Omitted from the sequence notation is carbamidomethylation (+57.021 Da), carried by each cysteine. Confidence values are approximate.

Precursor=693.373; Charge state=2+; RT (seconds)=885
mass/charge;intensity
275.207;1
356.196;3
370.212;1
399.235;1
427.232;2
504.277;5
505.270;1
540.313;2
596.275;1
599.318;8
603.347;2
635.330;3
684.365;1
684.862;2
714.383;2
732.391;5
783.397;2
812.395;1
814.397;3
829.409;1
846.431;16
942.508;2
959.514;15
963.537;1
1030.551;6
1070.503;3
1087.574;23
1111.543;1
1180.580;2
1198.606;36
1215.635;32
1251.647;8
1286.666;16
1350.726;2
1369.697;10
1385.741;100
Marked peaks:
m/z 275.207: y2
m/z 504.277: y4
m/z 603.347: y5
m/z 732.391: y6
m/z 846.431: y7
m/z 959.514: y8
m/z 1030.551: y9
m/z 1087.574: y10
m/z 1215.635: y11
m/z 1286.666: y12
m/z 356.196: b4
m/z 427.232: b5
m/z 540.313: b6
m/z 783.397: b8
m/z 1111.543: b11
m/z 714.383: y6-H2O
m/z 829.409: y7-NH3
m/z 1198.606: y11-NH3
m/z 599.318: y11-H2O^2+
m/z 635.330: y12-NH3^2+
m/z 399.235: a5
m/z 684.365: parent-H2O^2+
m/z 684.862: parent-NH3^2+
m/z 1385.741: parent
Rank 1: VAQGALNEVNDKK
ID confidence: 0.99
Elemental formula: C58H100N18O21; Bond coverage: 10 of 12; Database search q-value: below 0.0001; Organism: Flavobacterium johnsoniae; Precursor neutral mass: 1384.731 Da; Order not shown by the fragments: N10-D11

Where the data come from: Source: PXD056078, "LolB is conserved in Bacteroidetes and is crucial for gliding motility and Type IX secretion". The sample derives from Flavobacterium johnsoniae. Cleavage enzyme: trypsin. For these measurements the instrument was timsTOF Pro.